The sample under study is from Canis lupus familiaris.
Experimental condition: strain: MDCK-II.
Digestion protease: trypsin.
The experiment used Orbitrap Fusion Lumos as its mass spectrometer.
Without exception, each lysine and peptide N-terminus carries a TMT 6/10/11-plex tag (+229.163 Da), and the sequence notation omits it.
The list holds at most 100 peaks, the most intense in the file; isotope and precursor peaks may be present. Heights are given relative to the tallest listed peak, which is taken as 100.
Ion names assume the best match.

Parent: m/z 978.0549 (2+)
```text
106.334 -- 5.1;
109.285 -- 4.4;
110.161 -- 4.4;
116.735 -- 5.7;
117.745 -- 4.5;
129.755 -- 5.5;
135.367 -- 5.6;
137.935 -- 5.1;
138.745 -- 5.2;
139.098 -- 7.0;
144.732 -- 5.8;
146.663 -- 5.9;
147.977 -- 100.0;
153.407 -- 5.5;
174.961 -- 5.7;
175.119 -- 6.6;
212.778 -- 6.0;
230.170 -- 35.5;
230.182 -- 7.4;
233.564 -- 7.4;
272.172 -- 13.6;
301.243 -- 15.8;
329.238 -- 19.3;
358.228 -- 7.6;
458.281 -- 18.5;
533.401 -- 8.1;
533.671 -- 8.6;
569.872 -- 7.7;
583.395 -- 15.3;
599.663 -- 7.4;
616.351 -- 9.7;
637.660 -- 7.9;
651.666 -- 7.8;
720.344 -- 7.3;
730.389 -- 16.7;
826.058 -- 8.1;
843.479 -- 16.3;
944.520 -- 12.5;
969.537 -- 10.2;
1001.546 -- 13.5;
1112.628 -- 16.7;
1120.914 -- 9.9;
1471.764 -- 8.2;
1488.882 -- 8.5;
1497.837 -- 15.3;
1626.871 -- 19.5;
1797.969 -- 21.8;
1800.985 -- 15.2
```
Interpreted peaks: y1+ at 175.119, y2+ at 272.172, y5+ at 583.395, y10+ at 1112.628, y14+ at 1497.837, y15+ at 1626.871, b1+ at 329.238, b2+ at 458.281, b4+ at 616.351, b5+ at 730.389, b6+ at 843.479, b7+ at 944.520, b8+ at 1001.546, a1+ at 301.243, prec-NH3++ at 969.537, cleaved tag at 230.170
Leading candidate: VEGTNITGIEEVVIPR [0.99]
Mods: only the fixed ones
Precursor mass error: +0.7 ppm
Bonds covered: 10 of 15
Taxon: Canis lupus
Precursor neutral mass: 1954.095 Da
Stretches of unproven order: G3-T4, I9-E11, V12-I14